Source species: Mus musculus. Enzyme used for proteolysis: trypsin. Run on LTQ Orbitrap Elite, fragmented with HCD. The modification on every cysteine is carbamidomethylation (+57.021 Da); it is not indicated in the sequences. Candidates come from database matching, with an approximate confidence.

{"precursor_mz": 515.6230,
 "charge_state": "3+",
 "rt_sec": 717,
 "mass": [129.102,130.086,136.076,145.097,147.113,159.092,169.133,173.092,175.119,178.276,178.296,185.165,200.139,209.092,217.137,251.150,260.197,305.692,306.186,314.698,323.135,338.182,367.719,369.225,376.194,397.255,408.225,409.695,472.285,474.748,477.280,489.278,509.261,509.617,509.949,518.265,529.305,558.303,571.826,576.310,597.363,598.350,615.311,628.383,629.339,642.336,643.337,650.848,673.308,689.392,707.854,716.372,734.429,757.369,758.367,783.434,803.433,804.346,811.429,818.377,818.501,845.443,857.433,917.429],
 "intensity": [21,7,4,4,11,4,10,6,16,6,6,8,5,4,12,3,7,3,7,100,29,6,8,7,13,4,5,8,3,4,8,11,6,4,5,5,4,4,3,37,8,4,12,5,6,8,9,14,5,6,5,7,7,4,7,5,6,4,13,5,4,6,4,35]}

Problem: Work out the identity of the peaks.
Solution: y1 +K 147.113, y2 +L 260.197, y3 +H 397.255, y6 +HSL 734.429, y6^2 367.719, y12^3 477.280, b5 615.311, b7 +PV 811.429, b8^2 +H 474.748, b9^2 +S 518.265, b11^2 +LH 643.337, y1-H2O 129.102, y1-NH3 130.086, b9-H2O^2 509.261, a7 783.434, precursor-H2O^3 509.617, precursor-NH3^3 509.949

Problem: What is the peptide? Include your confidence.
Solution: DIRETPVHSLHLK, 99%